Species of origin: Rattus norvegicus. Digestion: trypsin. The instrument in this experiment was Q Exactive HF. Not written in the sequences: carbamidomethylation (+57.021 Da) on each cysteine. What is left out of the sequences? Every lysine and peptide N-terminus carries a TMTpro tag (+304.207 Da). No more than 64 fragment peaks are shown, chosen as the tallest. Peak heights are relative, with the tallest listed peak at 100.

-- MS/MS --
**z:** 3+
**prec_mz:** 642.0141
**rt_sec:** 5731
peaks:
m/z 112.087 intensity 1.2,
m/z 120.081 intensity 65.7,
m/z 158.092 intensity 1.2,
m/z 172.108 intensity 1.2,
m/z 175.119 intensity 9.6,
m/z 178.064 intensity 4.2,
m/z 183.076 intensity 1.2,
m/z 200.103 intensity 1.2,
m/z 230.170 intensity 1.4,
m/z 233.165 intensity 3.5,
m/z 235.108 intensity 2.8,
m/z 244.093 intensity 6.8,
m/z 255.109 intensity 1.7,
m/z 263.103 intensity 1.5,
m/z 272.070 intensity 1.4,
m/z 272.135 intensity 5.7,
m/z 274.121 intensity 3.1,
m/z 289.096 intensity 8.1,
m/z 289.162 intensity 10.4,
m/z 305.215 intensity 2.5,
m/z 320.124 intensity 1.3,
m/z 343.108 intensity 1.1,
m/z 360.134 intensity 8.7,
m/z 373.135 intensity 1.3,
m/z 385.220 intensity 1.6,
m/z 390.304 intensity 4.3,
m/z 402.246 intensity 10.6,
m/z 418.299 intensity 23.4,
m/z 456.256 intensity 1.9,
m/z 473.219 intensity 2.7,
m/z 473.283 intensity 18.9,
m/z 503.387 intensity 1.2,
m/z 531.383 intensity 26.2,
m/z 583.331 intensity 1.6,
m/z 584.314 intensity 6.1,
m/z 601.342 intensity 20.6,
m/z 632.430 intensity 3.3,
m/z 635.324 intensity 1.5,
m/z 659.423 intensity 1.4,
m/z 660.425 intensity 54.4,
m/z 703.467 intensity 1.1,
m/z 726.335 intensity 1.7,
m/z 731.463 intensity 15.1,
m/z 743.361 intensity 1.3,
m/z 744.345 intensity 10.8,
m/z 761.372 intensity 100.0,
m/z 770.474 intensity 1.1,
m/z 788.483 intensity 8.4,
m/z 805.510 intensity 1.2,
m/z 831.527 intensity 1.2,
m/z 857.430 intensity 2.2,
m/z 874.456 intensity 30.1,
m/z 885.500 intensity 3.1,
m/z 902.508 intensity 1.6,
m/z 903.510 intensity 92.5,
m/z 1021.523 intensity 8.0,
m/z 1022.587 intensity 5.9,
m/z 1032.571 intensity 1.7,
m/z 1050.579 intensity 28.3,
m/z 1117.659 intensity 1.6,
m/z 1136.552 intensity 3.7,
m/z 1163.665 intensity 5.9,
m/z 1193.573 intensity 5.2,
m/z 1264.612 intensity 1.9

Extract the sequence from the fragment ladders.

For precursor m/z 642.0141 and charge 3+: neutral mass 1923.020 Da.

y series (read from the C-terminus; start 19.018, water plus a proton):
y1 175.119: +156.101 = R
y2 289.162: +114.043 = N
y3 402.246: +113.084 = L/I
y4 473.283: +71.037 = A
y5 601.342: +128.059 = Q
y6 761.372: +160.030 = C(+57.02)
y7 874.456: +113.084 = L/I
y8 1021.523: +147.067 = F
y9 1136.552: +115.029 = D
y10 1193.573: +57.021 = G
y11 1264.612: +71.039 = A
Gap between the last y ion and the whole peptide (MH+): 659.42 = a gap, not read here

b ladder (N-terminus first), start = proton (1.007):
b1 418.299: +417.292 = L/I with the terminal +304.21
b2 531.383: +113.084 = L/I
b3 660.425: +129.042 = E
b4 731.463: +71.038 = A
b5 788.483: +57.020 = G
b6 903.510: +115.027 = D
b7 1050.579: +147.069 = F
b8 1163.665: +113.086 = L/I

For the matched peptide, LLEAGDFICQALNR, the calculated mass is 1923.021 Da. These steps cannot tell L from I.

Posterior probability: 99%
Annotated peaks: imm. R-NH3 = 112.087, imm. F = 120.081, y1-NH3+ = 158.092, internal QA-CO = 172.108, y1+ = 175.119, internal QA = 200.103, internal DF-CO = 235.108, internal AGD = 244.093, internal DF = 263.103, y2-NH3+ = 272.135, internal IC = 274.121, internal CQ = 289.096, y2+ = 289.162, whole tag = 305.215, internal GDF = 320.124, internal CQA = 360.134, internal EAGD = 373.135, y3-NH3+ = 385.220, a1+ = 390.304, y3+ = 402.246, b1+ = 418.299, y4-NH3+ = 456.256, internal ICQA = 473.219, y4+ = 473.283, a2+ = 503.387, b2+ = 531.383, y5-NH3+ = 584.314, y5+ = 601.342, a3+ = 632.430, b3+ = 660.425, a4+ = 703.467, b4+ = 731.463, y6-NH3+ = 744.345, y6+ = 761.372, b5-H2O+ = 770.474, b5+ = 788.483, y7-NH3+ = 857.430, y7+ = 874.456, b6-H2O+ = 885.500, b6+ = 903.510, y8+ = 1021.523, a7+ = 1022.587, b7-H2O+ = 1032.571, b7+ = 1050.579, y9+ = 1136.552, b8+ = 1163.665, y10+ = 1193.573, y11+ = 1264.612